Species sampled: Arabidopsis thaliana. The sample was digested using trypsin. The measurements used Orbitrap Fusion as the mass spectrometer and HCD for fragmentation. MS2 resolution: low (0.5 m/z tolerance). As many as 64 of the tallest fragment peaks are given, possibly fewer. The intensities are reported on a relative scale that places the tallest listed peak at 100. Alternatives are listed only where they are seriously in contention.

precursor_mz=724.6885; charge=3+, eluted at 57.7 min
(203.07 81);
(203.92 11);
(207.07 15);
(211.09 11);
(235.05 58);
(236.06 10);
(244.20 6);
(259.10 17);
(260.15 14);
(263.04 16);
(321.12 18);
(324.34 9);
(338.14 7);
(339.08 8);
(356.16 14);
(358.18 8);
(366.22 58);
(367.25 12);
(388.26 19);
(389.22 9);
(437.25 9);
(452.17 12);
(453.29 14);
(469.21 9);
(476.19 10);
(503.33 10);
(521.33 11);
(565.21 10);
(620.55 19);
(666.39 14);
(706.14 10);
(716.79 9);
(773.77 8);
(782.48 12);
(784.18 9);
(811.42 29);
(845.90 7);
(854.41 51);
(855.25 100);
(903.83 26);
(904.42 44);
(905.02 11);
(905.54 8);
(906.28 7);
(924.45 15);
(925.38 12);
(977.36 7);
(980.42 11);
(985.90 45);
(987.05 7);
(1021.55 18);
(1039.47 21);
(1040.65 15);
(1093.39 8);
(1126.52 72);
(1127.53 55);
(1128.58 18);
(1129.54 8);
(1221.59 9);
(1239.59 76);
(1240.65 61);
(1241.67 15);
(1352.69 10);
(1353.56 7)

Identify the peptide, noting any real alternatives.
MAYVSGNPILSDEEYDKLK (very high)

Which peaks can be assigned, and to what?
b2+ 203.07 | y2+ 260.15 | a3+ 338.14 | b3+ 366.22 | b3+ 13C 367.25 | y3+ 388.26 | a4+ 437.25 | y4+ 503.33 | y10++ 620.55 | y5+ 666.39 | y13++ 782.48 | y15++ 854.41 | y16++ 904.42 | y7+ 924.45 | y17++ 985.90 | y8+ 1039.47 | y8+ 13C 1040.65 | y9+ 1126.52 | y9+ 13C 1127.53 | y10-H2O+ 1221.59 | y10+ 1239.59 | y10+ 13C 1240.65 | y11+ 1352.69 | y11+ 13C 1353.56

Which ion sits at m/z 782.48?
m/z: 782.48 | Ion: y13++ | Description: the last 13 residues (NPILSDEEYDKLK), charge 2+

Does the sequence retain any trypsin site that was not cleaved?
1; cleavage was missed after K17.